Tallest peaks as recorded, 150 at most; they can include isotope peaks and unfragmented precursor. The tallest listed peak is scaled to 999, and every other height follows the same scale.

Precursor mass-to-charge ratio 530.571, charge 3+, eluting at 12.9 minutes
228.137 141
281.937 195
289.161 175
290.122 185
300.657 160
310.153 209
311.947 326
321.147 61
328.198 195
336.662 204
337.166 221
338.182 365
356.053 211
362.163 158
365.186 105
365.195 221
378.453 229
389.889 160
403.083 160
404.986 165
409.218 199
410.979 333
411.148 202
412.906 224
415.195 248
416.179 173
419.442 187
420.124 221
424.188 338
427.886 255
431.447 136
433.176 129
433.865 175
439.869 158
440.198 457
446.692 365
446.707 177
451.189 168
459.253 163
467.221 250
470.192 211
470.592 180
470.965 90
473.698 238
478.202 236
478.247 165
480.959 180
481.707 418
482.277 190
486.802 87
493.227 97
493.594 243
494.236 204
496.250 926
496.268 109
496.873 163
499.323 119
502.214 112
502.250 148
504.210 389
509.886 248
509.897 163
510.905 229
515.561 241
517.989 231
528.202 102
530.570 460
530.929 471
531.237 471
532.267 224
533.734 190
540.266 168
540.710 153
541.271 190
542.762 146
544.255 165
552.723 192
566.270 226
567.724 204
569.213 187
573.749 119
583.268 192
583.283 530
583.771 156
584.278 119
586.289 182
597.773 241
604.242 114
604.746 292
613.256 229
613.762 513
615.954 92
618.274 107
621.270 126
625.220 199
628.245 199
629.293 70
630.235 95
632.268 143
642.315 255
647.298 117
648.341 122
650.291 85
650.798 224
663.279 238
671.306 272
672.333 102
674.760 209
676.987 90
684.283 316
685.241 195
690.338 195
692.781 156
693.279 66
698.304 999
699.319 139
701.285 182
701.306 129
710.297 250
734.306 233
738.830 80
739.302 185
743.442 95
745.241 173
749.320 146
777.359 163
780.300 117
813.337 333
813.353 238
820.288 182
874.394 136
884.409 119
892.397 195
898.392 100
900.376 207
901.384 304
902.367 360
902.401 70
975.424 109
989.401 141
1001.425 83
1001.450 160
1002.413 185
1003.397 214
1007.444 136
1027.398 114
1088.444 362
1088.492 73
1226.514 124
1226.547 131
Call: [Carbamidomethyl]-IGHHSTSDDSSAYR [60%]; else IGH[Carbamidomethyl]HSTSDDSSAYR [10%]
These differ only in where the modification sits.
Annotation, assuming the first: 698.304 y6, 496.250 y4, 583.283 y5, 530.570 p^3, 504.210 b9^2, 338.182 y2, 446.692 b8^2, 1088.444 y10, 813.337 y7, 604.746 y11-NH3^2, 710.297 y13^2, 613.256 y11^2, 365.195 b3, 900.376 y8, 336.662 b6-H2O^2, 409.218 y3, 690.338 b6, 892.397 b8, 701.285 y13-H2O^2, 478.247 y4-H2O, 777.359 b7, 502.250 b4, 228.137 b2, 989.401 b9-H2O, 604.242 y11-H2O^2, 1001.425 y9

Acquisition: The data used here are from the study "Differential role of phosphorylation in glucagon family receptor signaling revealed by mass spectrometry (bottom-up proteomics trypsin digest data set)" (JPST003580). Derived from Homo sapiens. Conditions of this sample: strain: FreeStyle 293-F; material: cells; treatment: biotinylated GCGR antagonist; dose: 1 µM; time: 10 min. Enzyme: trypsin.